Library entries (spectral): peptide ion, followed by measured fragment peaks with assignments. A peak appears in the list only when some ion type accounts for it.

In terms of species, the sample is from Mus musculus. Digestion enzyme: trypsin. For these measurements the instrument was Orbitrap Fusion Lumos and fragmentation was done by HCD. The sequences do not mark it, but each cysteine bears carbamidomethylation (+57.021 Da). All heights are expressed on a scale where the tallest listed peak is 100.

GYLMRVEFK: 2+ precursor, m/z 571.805
120.081 ... 21 F immonium
129.102 ... 43 y1-H2O
130.086 ... 23 y1-NH3
136.076 ... 31 Y immonium
147.113 ... 43 y1
193.097 ... 70 a2
201.123 ... 11 int VE-CO
211.107 ... 2 int VE-H2O
221.092 ... 26 b2
229.118 ... 3 int VE
276.171 ... 9 y2-H2O
277.156 ... 3 y2-NH3
294.182 ... 68 y2
334.177 ... 12 b3
405.215 ... 6 y6++
423.227 ... 3 y3
461.763 ... 22 y7++
516.264 ... 3 int MRVE
522.291 ... 4 y4
543.297 ... 10 y8++
562.798 ... 3 p-H2O++
604.291 ... 4 b5-NH3
621.318 ... 14 b5
661.368 ... 3 y5-NH3
678.389 ... 11 y5
692.392 ... 6 a6
703.369 ... 2 b6-NH3
720.388 ... 8 b6
791.420 ... 6 y6-H2O
792.417 ... 11 y6-NH3
809.435 ... 40 y6
821.436 ... 22 a7
849.429 ... 100 b7
904.504 ... 7 y7-H2O
905.494 ... 9 y7-NH3
922.517 ... 47 y7
968.504 ... 13 a8
996.493 ... 26 b8
Certainty: 99%

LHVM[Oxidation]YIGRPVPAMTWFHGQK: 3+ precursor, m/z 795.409
159.092 ... 5 W immonium
209.139 ... 9 int HV-CO
223.154 ... 18 a2
237.133 ... 10 int HV
251.149 ... 100 b2
257.161 ... 3 y2-H2O
258.144 ... 4 y2-NH3
332.193 ... 21 y3
350.219 ... 30 b3
469.250 ... 18 y4
493.765 ... 5 b8++
497.254 ... 5 b4
591.824 ... 5 b10++
601.791 ... 5 y10++
616.322 ... 9 y5
660.315 ... 3 b5
675.870 ... 3 b12++
757.714 ... 25 y19+++
773.399 ... 4 b6
774.075 ... 6 p-CH4SO+++
782.910 ... 3 b14-H2O++
783.417 ... 4 b14-H2O++ 13C
789.400 ... 4 p-H2O+++
791.918 ... 3 b14++
802.400 ... 5 y6
806.417 ... 8 y14++
806.917 ... 9 y14++ 13C
862.952 ... 7 y15++
903.445 ... 9 y7
935.973 ... 5 y16-NH3++
944.492 ... 18 y16++
958.488 ... 3 b16++
986.008 ... 38 y17-CH4SO++
1009.499 ... 6 y17-NH3++
1018.004 ... 28 y17++
1027.025 ... 10 b17++
1034.479 ... 4 y8
1035.533 ... 66 y18-CH4SO++
1058.521 ... 5 y18-H2O++
1059.037 ... 7 y18-NH3++
1067.529 ... 51 y18++
1105.525 ... 3 y9
1182.645 ... 3 b10
1202.569 ... 18 y10
1398.698 ... 8 y12
Certainty: 99%

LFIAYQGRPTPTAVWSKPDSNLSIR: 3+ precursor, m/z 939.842
159.092 ... 11 W immonium
175.118 ... 4 y1
216.134 ... 8 int SK
233.165 ... 16 a2
261.160 ... 23 b2
332.196 ... 3 int FIA
374.245 ... 7 b3
375.242 ... 3 y3
402.213 ... 3 int WSK
445.280 ... 3 b4
451.241 ... 3 y8++
495.261 ... 1 int FIAY
515.288 ... 4 y9++
651.840 ... 4 y11++
673.365 ... 2 b12++
689.394 ... 22 y6
699.880 ... 2 b13-H2O++
708.883 ... 2 b13++
709.379 ... 3 b13++ 13C
804.420 ... 4 y7
835.943 ... 2 y15++
883.451 ... 2 y8-H2O
884.450 ... 2 y8-NH3
901.469 ... 100 y8
934.174 ... 3 p-NH3+++
949.517 ... 5 b8
1029.564 ... 11 y9
1041.552 ... 5 y19++
1097.059 ... 2 y20-NH3++
1105.582 ... 6 y20++
1116.592 ... 24 y10
1147.628 ... 5 b10
1156.610 ... 2 b21-H2O++
1187.126 ... 10 y21++
1214.139 ... 2 y22-NH3++
1222.655 ... 17 y22++
1227.663 ... 2 b11-NH3
1270.686 ... 2 y23-NH3++
1279.201 ... 11 y23++
1302.677 ... 19 y11
1328.680 ... 1 b12-NH3
1345.718 ... 2 b12
1352.730 ... 2 y24++
1388.761 ... 3 a13
1401.757 ... 3 y12
1416.764 ... 8 b13
1472.781 ... 3 y13
1487.836 ... 11 a14
1515.829 ... 19 b14
1673.907 ... 4 a15
1701.900 ... 5 b15
1702.900 ... 6 b15 13C
1788.927 ... 3 b16
1789.943 ... 4 b16 13C
Certainty: 99%

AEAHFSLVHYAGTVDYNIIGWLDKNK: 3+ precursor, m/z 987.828
159.092 ... 19 W immonium
201.087 ... 16 b2
244.131 ... 11 a3
261.156 ... 20 y2
381.188 ... 25 a4
389.251 ... 31 y3
409.182 ... 38 b4
496.752 ... 56 b9++
504.280 ... 25 y4
556.254 ... 28 b5
578.282 ... 34 b10++
613.803 ... 30 b11++
617.359 ... 25 y5
642.315 ... 25 b12++
643.291 ... 19 b6
683.832 ... 56 b13-H2O++
692.836 ... 21 b13++
728.370 ... 11 a7
733.368 ... 19 b14-H2O++
738.356 ... 19 b7-H2O
742.369 ... 15 b14++
756.366 ... 54 b7
799.883 ... 70 b15++
803.431 ... 22 y6
827.438 ... 12 a8
843.424 ... 14 y7-NH3
855.431 ... 89 b8
860.461 ... 100 y7
881.414 ... 24 b16++
929.442 ... 13 b17-H2O++
938.436 ... 91 b17++
973.547 ... 91 y8
982.177 ... 17 p-NH3+++
992.487 ... 44 b9
994.977 ... 36 b18++
1054.027 ... 24 y18++
1086.633 ... 20 y9
1103.554 ... 14 y19++
1155.548 ... 23 b10
1200.664 ... 30 y10
1203.627 ... 20 y21++
1277.169 ... 26 y22++
1363.725 ... 33 y11
1478.762 ... 43 y12
1577.837 ... 20 y13
1598.752 ... 14 b15
1735.889 ... 23 y15
1806.935 ... 21 y16
Certainty: 90%

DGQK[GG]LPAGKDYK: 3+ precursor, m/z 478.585
129.102 ... 20 y1-H2O
130.086 ... 9 y1-NH3
145.060 ... 8 a2
147.112 ... 12 y1
173.055 ... 12 b2
186.087 ... 7 int GQ
301.112 ... 13 b3
301.151 ... 9 int GKD
310.174 ... 63 y2
328.234 ... 9 int K[GG]L-CO
356.228 ... 12 int K[GG]L
389.709 ... 30 y7++
425.203 ... 10 y3
446.248 ... 8 y8++
469.241 ... 30 int PAGKD
525.244 ... 9 b4-H2O
543.252 ... 18 b4
567.317 ... 10 y9++
610.321 ... 27 y5
632.302 ... 8 int PAGKDY
656.342 ... 10 b5
681.353 ... 24 y6
778.410 ... 100 y7
Certainty: 99%

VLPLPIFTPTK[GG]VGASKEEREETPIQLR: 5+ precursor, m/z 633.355
175.119 ... 2 y1
183.149 ... 59 int LP-CO
185.164 ... 45 a2
211.144 ... 31 int LP
213.159 ... 19 b2
249.124 ... 3 int FT
308.197 ... 3 int PLP
358.213 ... 9 int PIF
416.258 ... 3 y3
421.280 ... 6 int LPLP
423.233 ... 2 int PTK[GG]-H2O
441.248 ... 6 int PTK[GG]
459.260 ... 8 int PIFT
568.347 ... 8 int PLPIF
571.313 ... 17 y9++
581.637 ... 3 y15+++
614.660 ... 4 y16+++
626.400 ... 4 y5
635.841 ... 7 y10++
657.360 ... 3 int PIFTPT
669.398 ... 4 int PLPIFT
695.380 ... 5 y17+++
700.364 ... 5 y11++
727.441 ... 2 y6
729.058 ... 7 y18+++
755.400 ... 5 y12-H2O++
761.406 ... 100 y19+++
795.088 ... 33 y20+++
807.926 ... 3 y13++
843.445 ... 4 y14++
844.105 ... 49 y21+++
871.954 ... 27 y15++
881.804 ... 10 y22+++
914.161 ... 67 y23+++
921.492 ... 18 y16++
1042.548 ... 4 y17++
1093.078 ... 3 y18++
1141.596 ... 33 y19++
1192.136 ... 9 y20++
1265.670 ... 9 y21++
Certainty: 99%